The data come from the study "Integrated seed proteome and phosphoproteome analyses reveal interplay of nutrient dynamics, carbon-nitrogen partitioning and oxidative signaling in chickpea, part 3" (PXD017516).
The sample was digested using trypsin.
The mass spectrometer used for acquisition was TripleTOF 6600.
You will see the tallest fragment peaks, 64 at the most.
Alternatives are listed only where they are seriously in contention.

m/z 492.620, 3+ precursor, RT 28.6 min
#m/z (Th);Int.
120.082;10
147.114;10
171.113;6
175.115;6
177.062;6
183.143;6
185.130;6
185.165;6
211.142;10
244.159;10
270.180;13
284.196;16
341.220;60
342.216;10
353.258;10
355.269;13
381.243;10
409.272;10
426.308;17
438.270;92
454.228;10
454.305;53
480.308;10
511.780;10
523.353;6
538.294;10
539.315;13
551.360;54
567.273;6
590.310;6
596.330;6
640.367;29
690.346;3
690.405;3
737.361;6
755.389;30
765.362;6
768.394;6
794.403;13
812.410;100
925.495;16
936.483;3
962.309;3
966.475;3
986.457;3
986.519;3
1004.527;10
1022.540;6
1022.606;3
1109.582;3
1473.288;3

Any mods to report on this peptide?
No modifications to list.

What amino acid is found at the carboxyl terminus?
That is lysine (K).

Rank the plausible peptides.
LGLVAPIGDTTPPPK, almost certain, 99%

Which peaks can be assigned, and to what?
y1 at 147.114; b2 at 171.113; int(GLV) at 270.180; b3 at 284.196; y3 at 341.220; a5 at 426.308; y4 at 438.270; b5 at 454.305; y10(2+) at 511.780; y11-H2O(2+) at 538.294; y5 at 539.315; b6 at 551.360; y6 at 640.367; y7 at 755.389; y8-H2O at 794.403; y8 at 812.410; y9 at 925.495; y10-H2O at 1004.527; y10 at 1022.540

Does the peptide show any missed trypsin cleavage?
Count: 0.